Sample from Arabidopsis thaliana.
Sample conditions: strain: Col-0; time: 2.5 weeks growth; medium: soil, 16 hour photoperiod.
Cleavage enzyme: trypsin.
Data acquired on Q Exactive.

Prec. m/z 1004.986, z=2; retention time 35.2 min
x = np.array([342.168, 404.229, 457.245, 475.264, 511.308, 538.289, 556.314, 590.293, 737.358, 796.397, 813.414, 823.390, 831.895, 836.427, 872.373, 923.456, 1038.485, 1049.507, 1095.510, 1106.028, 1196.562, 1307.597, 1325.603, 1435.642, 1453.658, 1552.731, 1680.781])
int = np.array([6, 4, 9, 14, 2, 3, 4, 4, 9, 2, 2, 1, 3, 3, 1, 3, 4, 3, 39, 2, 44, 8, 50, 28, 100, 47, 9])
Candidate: TINQVQETGS[Formyl]SVFDATQR
Confidence: 0.80
Alternatives: TINQVQETGSS[Formyl]VFDATQR, 0.05
Neutral mass: 2007.957 Da
Ion assignments for the leading candidate:
| m/z | ion |
|---|---|
| 404.229 | y(3)+ |
| 457.245 | b(4)+ |
| 475.264 | y(4)+ |
| 556.314 | b(5)+ |
| 590.293 | y(5)+ |
| 737.358 | y(6)+ |
| 796.397 | b(7)-NH3+ |
| 813.414 | b(7)+ |
| 831.895 | y(15)-H2O++ |
| 836.427 | y(7)+ |
| 923.456 | y(8)+ |
| 1038.485 | y(9)+ |
| 1095.510 | y(10)+ |
| 1196.562 | y(11)+ |
| 1307.597 | y(12)-H2O+ |
| 1325.603 | y(12)+ |
| 1435.642 | y(13)-H2O+ |
| 1453.658 | y(13)+ |
| 1552.731 | y(14)+ |
| 1680.781 | y(15)+ |